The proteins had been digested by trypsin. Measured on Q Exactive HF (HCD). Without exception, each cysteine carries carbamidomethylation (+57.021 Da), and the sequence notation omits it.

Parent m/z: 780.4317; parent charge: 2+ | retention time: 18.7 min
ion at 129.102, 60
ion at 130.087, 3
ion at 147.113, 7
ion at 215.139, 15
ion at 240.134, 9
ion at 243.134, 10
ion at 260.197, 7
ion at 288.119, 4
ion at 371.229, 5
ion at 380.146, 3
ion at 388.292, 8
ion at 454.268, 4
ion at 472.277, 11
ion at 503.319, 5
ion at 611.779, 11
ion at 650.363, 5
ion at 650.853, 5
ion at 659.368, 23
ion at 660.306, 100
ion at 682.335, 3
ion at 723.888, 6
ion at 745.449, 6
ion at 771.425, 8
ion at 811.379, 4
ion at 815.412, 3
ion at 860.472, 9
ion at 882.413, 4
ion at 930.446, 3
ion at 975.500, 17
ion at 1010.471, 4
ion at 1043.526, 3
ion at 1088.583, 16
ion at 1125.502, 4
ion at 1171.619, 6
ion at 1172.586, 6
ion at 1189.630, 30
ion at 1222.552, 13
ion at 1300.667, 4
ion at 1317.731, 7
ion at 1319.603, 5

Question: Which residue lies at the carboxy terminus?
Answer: K = lysine.

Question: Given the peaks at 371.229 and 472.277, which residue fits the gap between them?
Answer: It works out to 101.048, which fits threonine (T) (residue mass 101.048).

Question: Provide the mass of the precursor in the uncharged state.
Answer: Neutral mass: 1558.849 Da; formula: (m/z − 1.00728) × 2.

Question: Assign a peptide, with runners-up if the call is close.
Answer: LEKTIDDLEDKLK, probability 0.99

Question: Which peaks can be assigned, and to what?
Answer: {"129.102": "y1-H2O", "1189.630": "y10", "659.368": "y11++", "975.500": "y8", "1088.583": "y9", "215.139": "a2", "472.277": "b4", "243.134": "b2", "860.472": "y7", "388.292": "y3", "771.425": "prec-H2O++", "260.197": "y2", "147.113": "y1", "1317.731": "y11", "1171.619": "y10-H2O", "723.888": "y12++", "745.449": "y6", "371.229": "b3", "503.319": "y4", "650.363": "y11-H2O++", "650.853": "y11-NH3++", "454.268": "b4-H2O", "1300.667": "b11", "130.087": "y1-NH3", "815.412": "b7"}